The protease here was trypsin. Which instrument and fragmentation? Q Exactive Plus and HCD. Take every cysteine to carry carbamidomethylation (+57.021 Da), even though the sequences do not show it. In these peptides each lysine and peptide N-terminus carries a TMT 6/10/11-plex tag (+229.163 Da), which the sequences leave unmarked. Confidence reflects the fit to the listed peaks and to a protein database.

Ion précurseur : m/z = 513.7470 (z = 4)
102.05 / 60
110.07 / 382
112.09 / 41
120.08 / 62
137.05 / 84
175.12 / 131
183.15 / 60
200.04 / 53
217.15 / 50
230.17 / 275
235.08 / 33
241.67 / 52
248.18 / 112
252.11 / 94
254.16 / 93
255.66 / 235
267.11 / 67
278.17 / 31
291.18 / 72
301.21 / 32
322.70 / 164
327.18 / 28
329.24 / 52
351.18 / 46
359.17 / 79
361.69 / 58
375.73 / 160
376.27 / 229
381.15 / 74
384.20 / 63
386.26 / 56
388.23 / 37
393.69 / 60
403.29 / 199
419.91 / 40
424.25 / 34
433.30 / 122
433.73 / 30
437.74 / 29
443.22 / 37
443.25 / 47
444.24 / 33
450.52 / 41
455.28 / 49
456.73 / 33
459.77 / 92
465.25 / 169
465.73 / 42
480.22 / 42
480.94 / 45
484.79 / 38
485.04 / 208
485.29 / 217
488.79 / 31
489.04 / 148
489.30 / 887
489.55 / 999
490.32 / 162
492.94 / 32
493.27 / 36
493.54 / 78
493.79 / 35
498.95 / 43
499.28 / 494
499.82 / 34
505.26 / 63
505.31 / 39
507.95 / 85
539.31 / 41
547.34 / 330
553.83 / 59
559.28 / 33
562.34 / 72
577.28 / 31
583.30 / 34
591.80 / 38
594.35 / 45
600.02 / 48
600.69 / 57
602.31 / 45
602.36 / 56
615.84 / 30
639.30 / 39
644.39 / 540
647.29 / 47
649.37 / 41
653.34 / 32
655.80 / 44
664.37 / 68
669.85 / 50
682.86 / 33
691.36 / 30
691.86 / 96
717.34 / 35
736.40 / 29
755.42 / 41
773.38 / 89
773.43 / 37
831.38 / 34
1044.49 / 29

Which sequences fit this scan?
VGS(ph)M(ox)DNVNHEPGGGK (prob. 0.99)

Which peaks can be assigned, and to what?
102.05 immonium E
110.07 immonium H
217.15 y(2) 2+
230.17 whole tag
322.70 y(5) 2+
329.24 b(1)
351.18 int VNH
376.27 y(1)
381.15 int NHE
386.26 b(2)
433.30 y(2)
455.28 b(3)-H3PO4
480.22 int VNHE
490.32 y(3)
547.34 y(4)
602.31 b(4)-H3PO4
644.39 y(5)
655.80 b(10)-H3PO4 2+
717.34 b(5)-H3PO4
755.42 y(6)-H2O
773.43 y(6)
831.38 b(6)-H3PO4
1044.49 b(8)-H3PO4

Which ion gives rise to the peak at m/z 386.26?
The peak at m/z 386.26 comes from b(2), that is, the first 2 residues (VG), charge 1+.

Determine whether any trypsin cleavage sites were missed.
Missed sites: 0.